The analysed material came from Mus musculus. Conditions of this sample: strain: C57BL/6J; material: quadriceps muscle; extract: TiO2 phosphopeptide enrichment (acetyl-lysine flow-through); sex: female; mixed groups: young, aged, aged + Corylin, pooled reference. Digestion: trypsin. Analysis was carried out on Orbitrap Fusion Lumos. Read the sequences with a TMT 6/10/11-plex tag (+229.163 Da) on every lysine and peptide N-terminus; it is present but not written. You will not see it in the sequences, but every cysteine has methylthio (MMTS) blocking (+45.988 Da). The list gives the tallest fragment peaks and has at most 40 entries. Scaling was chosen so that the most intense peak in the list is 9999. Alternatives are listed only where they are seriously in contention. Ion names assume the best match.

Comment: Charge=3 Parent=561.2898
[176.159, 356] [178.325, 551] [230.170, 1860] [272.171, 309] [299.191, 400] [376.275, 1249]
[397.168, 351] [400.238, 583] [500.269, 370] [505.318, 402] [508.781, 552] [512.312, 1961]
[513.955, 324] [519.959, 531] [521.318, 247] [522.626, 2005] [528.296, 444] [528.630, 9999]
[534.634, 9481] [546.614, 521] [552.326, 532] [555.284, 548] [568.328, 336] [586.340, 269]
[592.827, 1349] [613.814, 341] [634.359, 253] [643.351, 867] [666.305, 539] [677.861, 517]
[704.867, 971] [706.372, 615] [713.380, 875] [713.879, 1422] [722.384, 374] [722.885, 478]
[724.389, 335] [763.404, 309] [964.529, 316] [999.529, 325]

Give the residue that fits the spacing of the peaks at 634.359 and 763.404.
The residue mass of glutamate (E) is 129.043, which matches the gap of 129.045.

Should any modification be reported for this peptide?
Yes, record phosphorylation on S1.

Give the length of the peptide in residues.
10 residues.

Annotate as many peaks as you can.
230.170 = cleaved tag | 376.275 = y1 | 397.168 = b1 | 400.238 = b2-H3PO4 | 500.269 = y6-NH3²⁺ | 505.318 = y2 | 508.781 = y6²⁺ | 528.630 = p-H3PO4³⁺ | 555.284 = p-H2O³⁺ | 568.328 = b4-H3PO4 | 592.827 = y8²⁺ | 634.359 = y3 | 643.351 = y9²⁺ | 666.305 = b4 | 763.404 = y4 | 999.529 = y6-NH3

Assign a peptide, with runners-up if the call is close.
S[Phospho]TPAPREEEK (confidence 98%)

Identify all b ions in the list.
b1 and b4.

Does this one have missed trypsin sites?
1 missed, following R6.